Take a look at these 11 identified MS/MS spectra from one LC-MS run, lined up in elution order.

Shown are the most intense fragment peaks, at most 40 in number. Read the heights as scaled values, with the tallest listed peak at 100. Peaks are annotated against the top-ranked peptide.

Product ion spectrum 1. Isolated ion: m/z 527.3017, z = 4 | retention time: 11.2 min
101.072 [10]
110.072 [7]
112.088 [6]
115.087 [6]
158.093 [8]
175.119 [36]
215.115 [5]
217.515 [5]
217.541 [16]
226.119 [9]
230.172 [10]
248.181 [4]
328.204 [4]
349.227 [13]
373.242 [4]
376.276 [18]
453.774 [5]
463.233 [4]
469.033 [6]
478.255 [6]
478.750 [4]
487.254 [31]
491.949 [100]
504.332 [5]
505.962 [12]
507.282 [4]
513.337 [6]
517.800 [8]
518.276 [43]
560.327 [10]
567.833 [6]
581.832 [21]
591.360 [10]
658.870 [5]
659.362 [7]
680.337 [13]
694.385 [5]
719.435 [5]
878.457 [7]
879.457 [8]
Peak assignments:
y1+ +K[TMT6plex]: 376.276
y2+ +Q: 504.332
y3+ +S: 591.360
y4+ +Q: 719.435
b6++: 453.774
b7++ +Q: 517.800
b8++ +Q: 581.832
b10++ +PQ: 694.385
Imm-Q: 101.072
Imm-R-NH3: 112.088
whole tag: 230.172
Proposed sequence: [TMT6plex]-RPPPTQQQPQQSQK[TMT6plex] (99%)
Modifications: a TMT 6/10/11-plex tag on the N-terminus and a TMT 6/10/11-plex tag on K14; Formula: C85[13C]8H154N26[15N]2O27; Explained intensity: 21%; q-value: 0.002

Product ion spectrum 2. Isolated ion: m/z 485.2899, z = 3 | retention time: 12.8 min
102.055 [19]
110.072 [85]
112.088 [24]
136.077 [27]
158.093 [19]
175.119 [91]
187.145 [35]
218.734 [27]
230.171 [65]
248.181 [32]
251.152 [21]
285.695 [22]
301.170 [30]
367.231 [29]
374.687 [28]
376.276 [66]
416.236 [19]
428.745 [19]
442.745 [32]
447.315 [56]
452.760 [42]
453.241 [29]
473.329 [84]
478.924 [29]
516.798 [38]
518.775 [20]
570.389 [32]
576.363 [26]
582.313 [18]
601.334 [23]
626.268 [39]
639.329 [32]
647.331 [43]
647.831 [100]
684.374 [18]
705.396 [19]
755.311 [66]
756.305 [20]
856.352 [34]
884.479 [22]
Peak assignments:
y1+ +K[TMT6plex]: 376.276
y2+ +P: 473.329
y3+ +P: 570.389
y3++: 285.695
b2++ +[TMT6plex]-RD: 251.152
b6+: 884.479
b6++: 442.745
Imm-R-NH3: 112.088
whole tag: 230.171
Proposed sequence: [TMT6plex]-RDPSAQPPK[TMT6plex] (95%)
Modifications: a TMT 6/10/11-plex tag on the N-terminus and a TMT 6/10/11-plex tag on K9; Formula: C58[13C]8H110N16[15N]2O18; Explained intensity: 25%; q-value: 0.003

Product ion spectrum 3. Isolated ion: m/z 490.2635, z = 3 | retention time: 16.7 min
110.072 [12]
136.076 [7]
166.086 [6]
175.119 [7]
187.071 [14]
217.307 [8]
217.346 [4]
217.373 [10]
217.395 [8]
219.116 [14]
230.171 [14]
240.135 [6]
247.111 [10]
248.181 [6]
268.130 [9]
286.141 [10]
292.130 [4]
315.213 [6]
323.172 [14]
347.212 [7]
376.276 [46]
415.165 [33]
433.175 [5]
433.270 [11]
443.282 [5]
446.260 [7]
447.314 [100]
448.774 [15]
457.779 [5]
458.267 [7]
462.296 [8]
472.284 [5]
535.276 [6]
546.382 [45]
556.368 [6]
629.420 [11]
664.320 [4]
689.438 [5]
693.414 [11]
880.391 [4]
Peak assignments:
y1+ +K[TMT6plex]: 376.276
b3+ +[TMT6plex]-SM[Oxidation]A: 535.276
b4+ +E: 664.320
b6+ +DT: 880.391
whole tag: 230.171
Proposed sequence: [TMT6plex]-SM[Oxidation]AEDTVNK[TMT6plex] (90%)
Modifications: a TMT 6/10/11-plex tag on the N-terminus, oxidation on M2 and a TMT 6/10/11-plex tag on K9; Formula: C55[13C]8H107N13[15N]2O22S; Explained intensity: 15%; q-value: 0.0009

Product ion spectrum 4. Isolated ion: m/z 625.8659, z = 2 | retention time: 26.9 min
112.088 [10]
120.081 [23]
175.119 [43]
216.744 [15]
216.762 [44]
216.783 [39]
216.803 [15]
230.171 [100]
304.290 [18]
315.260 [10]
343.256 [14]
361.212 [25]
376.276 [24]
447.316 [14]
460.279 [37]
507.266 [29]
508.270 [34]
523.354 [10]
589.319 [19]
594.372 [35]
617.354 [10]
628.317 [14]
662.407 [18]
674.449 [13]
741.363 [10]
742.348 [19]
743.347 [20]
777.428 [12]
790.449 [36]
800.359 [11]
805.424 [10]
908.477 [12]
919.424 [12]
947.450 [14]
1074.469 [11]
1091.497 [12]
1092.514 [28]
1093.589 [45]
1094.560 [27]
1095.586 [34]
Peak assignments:
y1+ +K[TMT6plex]: 376.276
y2+ +A: 447.316
y4+ +TN: 662.407
y5+ +D: 777.428
y6+ +M: 908.477
b1+ +[TMT6plex]-L: 343.256
b3+ +MD: 589.319
a1+: 315.260
precursor-NH3++: 617.354
whole tag: 230.171
Proposed sequence: [TMT6plex]-LMDTNAK[TMT6plex] (90%)
Modifications: a TMT 6/10/11-plex tag on the N-terminus and a TMT 6/10/11-plex tag on K7; Formula: C48[13C]8H97N11[15N]2O16S; Explained intensity: 25%; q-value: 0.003

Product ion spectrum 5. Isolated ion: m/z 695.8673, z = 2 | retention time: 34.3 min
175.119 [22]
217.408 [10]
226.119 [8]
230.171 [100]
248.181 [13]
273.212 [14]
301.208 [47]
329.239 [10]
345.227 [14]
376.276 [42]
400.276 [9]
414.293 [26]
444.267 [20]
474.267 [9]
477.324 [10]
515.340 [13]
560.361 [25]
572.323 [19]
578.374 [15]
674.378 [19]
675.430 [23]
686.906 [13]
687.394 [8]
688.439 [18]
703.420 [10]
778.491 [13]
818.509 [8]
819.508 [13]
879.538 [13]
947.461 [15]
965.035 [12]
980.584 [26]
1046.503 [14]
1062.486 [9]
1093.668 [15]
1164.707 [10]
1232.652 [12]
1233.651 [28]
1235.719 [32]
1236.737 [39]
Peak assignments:
y1+ +R: 175.119
y3+ +IG: 345.227
y4+ +E: 474.267
y8+: 947.461
y9+ +D: 1062.486
b1+ +[TMT6plex]-V: 329.239
b2+ +D: 444.267
b4+ +MV: 674.378
b7+ +NEE: 1046.503
whole tag: 230.171
Proposed sequence: [TMT6plex]-VDMVNEEIGR (99%)
Modifications: a TMT 6/10/11-plex tag on the N-terminus; Formula: C55[13C]4H100N15[15N]O20S; Explained intensity: 30%; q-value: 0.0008

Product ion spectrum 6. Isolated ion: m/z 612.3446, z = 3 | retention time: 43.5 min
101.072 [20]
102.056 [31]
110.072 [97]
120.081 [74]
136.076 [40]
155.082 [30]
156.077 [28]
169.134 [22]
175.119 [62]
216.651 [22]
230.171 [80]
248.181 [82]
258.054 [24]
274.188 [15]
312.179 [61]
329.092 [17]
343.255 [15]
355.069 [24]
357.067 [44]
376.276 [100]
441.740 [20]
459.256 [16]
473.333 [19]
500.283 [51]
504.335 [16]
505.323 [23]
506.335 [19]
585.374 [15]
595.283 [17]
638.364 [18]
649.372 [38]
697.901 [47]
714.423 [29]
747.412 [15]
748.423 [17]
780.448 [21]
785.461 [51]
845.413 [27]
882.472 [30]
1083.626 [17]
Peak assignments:
y1+ +R: 175.119
y2+ +V: 274.188
y4+ +PE: 500.283
y8+: 882.472
y8++: 441.740
b1+ +[TMT6plex]-I: 343.255
b3+ +IE: 585.374
b4+ +E: 714.423
b5+ +A: 785.461
Imm-E: 102.056
whole tag: 230.171
Proposed sequence: [TMT6plex]-IIEEAPAPGIDPEVR (99%)
Modifications: a TMT 6/10/11-plex tag on the N-terminus; Formula: C79[13C]4H136N19[15N]O26; Explained intensity: 29%; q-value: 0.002

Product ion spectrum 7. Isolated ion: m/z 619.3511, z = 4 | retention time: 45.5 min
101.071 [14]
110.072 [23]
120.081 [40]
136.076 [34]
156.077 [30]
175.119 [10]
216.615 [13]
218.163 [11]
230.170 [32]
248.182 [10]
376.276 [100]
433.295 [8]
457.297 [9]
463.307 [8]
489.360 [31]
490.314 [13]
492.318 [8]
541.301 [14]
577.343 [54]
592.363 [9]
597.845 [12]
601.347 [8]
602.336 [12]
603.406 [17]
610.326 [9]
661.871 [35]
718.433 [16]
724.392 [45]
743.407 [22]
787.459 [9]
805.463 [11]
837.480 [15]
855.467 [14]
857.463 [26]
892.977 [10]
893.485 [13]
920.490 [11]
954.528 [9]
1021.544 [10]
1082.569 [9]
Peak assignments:
y1+ +K[TMT6plex]: 376.276
y2+ +N: 490.314
y3+ +S: 577.343
b5++: 541.301
b6++ +L: 597.845
b7++ +Q: 661.871
b8++ +Y: 743.407
b10++ +ID: 857.463
b11++ +A: 892.977
internal DK[TMT6plex]E: 602.336
Imm-Q: 101.071
Imm-Y: 136.076
whole tag: 230.170
b11++ isotope: 893.485
Proposed sequence: [TMT6plex]-YSDK[TMT6plex]ELQYIDAISNK[TMT6plex] (99%)
Modifications: a TMT 6/10/11-plex tag on the N-terminus, a TMT 6/10/11-plex tag on K4 and a TMT 6/10/11-plex tag on K15; Formula: C103[13C]12H183N22[15N]3O34; Explained intensity: 50%; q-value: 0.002

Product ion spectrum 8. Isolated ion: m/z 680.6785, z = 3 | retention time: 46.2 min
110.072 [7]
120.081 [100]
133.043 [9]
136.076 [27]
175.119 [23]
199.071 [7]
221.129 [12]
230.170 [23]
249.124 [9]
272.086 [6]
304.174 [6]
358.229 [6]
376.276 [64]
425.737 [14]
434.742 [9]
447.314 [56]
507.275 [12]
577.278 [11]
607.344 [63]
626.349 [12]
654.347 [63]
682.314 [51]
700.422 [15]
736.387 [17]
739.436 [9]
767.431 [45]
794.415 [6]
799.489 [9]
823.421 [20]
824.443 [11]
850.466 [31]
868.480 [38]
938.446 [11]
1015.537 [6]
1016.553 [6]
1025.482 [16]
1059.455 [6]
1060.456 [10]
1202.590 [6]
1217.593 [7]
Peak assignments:
y1+ +K[TMT6plex]: 376.276
y2+ +A: 447.314
y3+ +C[Carbamidomethyl]: 607.344
y3++: 304.174
y4+ +E: 736.387
y5+ +S: 823.421
y6+ +D: 938.446
y7+ +S: 1025.482
b3+ +[TMT6plex]-GYG: 507.275
b4+ +F: 654.347
b5+ +I: 767.431
b6+ +T: 868.480
b7+ +F: 1015.537
b6-H2O+: 850.466
a4+: 626.349
a5+: 739.436
internal TF-CO: 221.129
internal TF: 249.124
Imm-F: 120.081
Imm-C(cam): 133.043
Imm-Y: 136.076
whole tag: 230.170
Proposed sequence: [TMT6plex]-GYGFITFSDSEC[Carbamidomethyl]AK[TMT6plex] (99%)
Modifications: a TMT 6/10/11-plex tag on the N-terminus, carbamidomethylation on C12 and a TMT 6/10/11-plex tag on K14; Formula: C86[13C]8H140N18[15N]2O28S; Explained intensity: 76%; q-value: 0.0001

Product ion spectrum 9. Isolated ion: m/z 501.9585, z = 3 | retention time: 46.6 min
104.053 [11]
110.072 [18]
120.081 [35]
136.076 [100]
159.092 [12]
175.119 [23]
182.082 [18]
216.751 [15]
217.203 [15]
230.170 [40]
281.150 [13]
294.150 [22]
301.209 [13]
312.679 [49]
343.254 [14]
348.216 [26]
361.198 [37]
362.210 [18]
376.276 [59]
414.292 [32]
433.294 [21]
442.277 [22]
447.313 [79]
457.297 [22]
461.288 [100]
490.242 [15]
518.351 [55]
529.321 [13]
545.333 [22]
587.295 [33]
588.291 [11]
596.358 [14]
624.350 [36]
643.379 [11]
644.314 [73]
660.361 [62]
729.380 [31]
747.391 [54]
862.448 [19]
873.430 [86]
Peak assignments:
y1+ +K[TMT6plex]: 376.276
y2+ +A: 447.313
y3+ +A: 518.351
b1+ +[TMT6plex]-I: 343.254
b2+ +N: 457.297
b3+ +W: 643.379
b5+ +DD: 873.430
Imm-W: 159.092
whole tag: 230.170
Proposed sequence: [TMT6plex]-INWDDLAAK[TMT6plex] (99%)
Modifications: a TMT 6/10/11-plex tag on the N-terminus and a TMT 6/10/11-plex tag on K9; Formula: C63[13C]8H112N14[15N]2O19; Explained intensity: 28%; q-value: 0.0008
Another precursor seems to contribute: [TMT6plex]-ALMDSLGPEWR/3 at m/z 501.93, with y1+ 175.119, y2+ 361.198, b2+ 414.292, y3+ 490.242, b3+ 545.333, y4+ 587.295, y5+ 644.314, b4+ 660.361, b5+ 747.391

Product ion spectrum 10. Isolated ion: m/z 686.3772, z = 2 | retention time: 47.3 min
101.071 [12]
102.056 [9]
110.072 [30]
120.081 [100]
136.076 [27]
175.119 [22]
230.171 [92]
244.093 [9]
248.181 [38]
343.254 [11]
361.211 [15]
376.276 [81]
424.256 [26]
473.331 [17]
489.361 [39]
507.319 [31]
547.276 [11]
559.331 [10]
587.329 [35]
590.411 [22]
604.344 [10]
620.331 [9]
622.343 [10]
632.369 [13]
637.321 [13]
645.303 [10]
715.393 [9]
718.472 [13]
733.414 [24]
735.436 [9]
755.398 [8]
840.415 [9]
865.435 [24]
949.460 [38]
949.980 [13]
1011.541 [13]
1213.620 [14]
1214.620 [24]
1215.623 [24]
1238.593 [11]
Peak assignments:
y1+ +K[TMT6plex]: 376.276
y2+ +M: 507.319
y3+ +D: 622.343
y4+ +L: 735.436
y6+ +FE: 1011.541
b1+ +[TMT6plex]-M: 361.211
b3+ +FE: 637.321
b5+ +LD: 865.435
Imm-E: 102.056
Imm-F: 120.081
whole tag: 230.171
Proposed sequence: [TMT6plex]-MFELDMK[TMT6plex] (99%)
Modifications: a TMT 6/10/11-plex tag on the N-terminus and a TMT 6/10/11-plex tag on K7; Formula: C56[13C]8H104N10[15N]2O16S2; Explained intensity: 43%; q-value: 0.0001

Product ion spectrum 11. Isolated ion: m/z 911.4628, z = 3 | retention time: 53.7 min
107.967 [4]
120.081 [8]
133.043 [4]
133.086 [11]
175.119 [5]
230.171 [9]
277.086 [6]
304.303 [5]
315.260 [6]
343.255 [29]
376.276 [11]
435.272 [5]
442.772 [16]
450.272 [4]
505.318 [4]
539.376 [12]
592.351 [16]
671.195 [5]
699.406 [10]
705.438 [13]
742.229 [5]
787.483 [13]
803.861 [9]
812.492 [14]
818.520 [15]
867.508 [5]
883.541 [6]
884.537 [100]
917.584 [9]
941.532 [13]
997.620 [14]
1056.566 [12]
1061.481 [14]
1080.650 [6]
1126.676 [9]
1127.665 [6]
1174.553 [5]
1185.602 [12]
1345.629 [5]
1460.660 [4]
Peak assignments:
y1+ +R: 175.119
y3+ +LF: 435.272
y7+: 787.483
y8+ +P: 884.537
y8++: 442.772
y9+ +L: 997.620
b1+ +[TMT6plex]-I: 343.255
b3+ +PV: 539.376
b4+ +C[Carbamidomethyl]: 699.406
b5+ +I: 812.492
b6+ +E: 941.532
b7+ +D: 1056.566
b8+ +E: 1185.602
b9+ +C[Carbamidomethyl]: 1345.629
y8-NH3+: 867.508
a1+: 315.260
internal M[Oxidation]E: 277.086
internal PPAAL: 450.272
Imm-F: 120.081
Imm-C(cam): 133.043
whole tag: 230.171
Proposed sequence: [TMT6plex]-IPVC[Carbamidomethyl]IEDEC[Carbamidomethyl]NM[Oxidation]ELPPAALLFR (99%)
Modifications: a TMT 6/10/11-plex tag on the N-terminus, carbamidomethylation on C4, carbamidomethylation on C9 and oxidation on M11; Formula: C117[13C]4H195N28[15N]O36S3; Explained intensity: 66%; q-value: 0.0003

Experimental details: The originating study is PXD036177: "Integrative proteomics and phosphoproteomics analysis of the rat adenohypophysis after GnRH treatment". Sample organism: Rattus norvegicus. Recorded for this sample: material: adenohypophysis; multiplexed conditions: negative control and GnRH (gonadorelin) treated. Proteins were cut into peptides with trypsin. Instrument used: Q Exactive HF. Fragmentation used: HCD.